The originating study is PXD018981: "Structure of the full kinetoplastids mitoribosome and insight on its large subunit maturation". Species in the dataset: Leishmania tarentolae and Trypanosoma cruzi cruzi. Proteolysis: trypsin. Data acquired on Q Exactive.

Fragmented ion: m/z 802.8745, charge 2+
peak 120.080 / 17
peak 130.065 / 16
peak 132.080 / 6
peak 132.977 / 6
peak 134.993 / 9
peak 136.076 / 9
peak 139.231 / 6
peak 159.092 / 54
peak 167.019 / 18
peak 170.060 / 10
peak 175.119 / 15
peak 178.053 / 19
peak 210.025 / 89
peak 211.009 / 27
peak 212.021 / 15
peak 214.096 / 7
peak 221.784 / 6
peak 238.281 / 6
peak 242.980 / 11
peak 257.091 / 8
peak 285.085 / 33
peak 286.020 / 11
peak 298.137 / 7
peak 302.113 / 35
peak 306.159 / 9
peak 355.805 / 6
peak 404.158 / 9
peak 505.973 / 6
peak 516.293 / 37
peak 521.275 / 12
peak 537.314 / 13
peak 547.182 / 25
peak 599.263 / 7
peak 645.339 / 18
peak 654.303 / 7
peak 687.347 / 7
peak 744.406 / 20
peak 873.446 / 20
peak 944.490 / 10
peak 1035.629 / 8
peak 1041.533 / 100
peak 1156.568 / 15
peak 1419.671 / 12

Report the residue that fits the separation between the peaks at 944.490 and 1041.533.
The gap is 97.043, which matches proline (P), residue mass 97.053.

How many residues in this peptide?
Length: 13 residues.

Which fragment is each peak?
imm(F)	120.080
imm(W)	159.092
y1	175.119
int PAE	298.137
b2	302.113
y2	306.159
y4	516.293
y9++	521.275
y5	645.339
y6	744.406
y7	873.446
y8	944.490
y9	1041.533
y10	1156.568

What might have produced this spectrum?
WDFDPAEVEPIMR
How sure: confident